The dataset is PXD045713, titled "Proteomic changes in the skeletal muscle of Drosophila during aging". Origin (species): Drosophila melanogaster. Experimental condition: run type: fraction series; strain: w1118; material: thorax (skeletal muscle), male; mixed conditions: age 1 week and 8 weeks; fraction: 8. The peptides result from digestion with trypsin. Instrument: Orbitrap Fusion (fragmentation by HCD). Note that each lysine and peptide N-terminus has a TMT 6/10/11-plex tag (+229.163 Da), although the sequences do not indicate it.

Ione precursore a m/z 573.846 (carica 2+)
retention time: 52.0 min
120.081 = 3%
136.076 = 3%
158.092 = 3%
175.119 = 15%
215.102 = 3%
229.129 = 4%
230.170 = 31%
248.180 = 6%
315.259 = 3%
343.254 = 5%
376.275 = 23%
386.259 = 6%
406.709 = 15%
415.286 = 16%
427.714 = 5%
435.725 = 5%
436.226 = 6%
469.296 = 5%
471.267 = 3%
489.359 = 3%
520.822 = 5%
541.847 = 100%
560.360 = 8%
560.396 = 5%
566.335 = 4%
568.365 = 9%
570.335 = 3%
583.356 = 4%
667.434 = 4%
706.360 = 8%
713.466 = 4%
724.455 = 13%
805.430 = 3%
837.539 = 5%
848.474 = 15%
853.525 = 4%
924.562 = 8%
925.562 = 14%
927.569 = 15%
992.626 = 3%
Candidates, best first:
#1 GM[+15.9949]VVVGLAR, probability 90%
Mods: oxidation on M2
Elemental formula: C47[13C]4H92N13[15N]O13S
Backbone bonds with an ion: 2 of 8
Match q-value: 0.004
Precursor neutral mass: 1145.677 Da
Fragment matches:
120.081 = 3% (unknown)
136.076 = 3% (unknown)
158.092 = 3% (y1-NH3)
175.119 = 15% (y1)
215.102 = 3% (unknown)
229.129 = 4% (y2-NH3)
230.170 = 31% (tag ion)
248.180 = 6% (unknown)
315.259 = 3% (unknown)
343.254 = 5% (unknown)
376.275 = 23% (unknown)
386.259 = 6% (unknown)
406.709 = 15% (unknown)
415.286 = 16% (unknown)
427.714 = 5% (unknown)
435.725 = 5% (unknown)
436.226 = 6% (unknown)
469.296 = 5% (b3-CH4SO)
471.267 = 3% (unknown)
489.359 = 3% (unknown)
520.822 = 5% (unknown)
541.847 = 100% (p-CH4SO(2+))
560.360 = 8% (unknown)
560.396 = 5% (unknown)
566.335 = 4% (unknown)
568.365 = 9% (b4-CH4SO)
570.335 = 3% (unknown)
583.356 = 4% (unknown)
667.434 = 4% (b5-CH4SO)
706.360 = 8% (unknown)
713.466 = 4% (y7)
724.455 = 13% (b6-CH4SO)
805.430 = 3% (unknown)
837.539 = 5% (b7-CH4SO)
848.474 = 15% (unknown)
853.525 = 4% (unknown)
924.562 = 8% (unknown)
925.562 = 14% (unknown)
927.569 = 15% (unknown)
992.626 = 3% (unknown)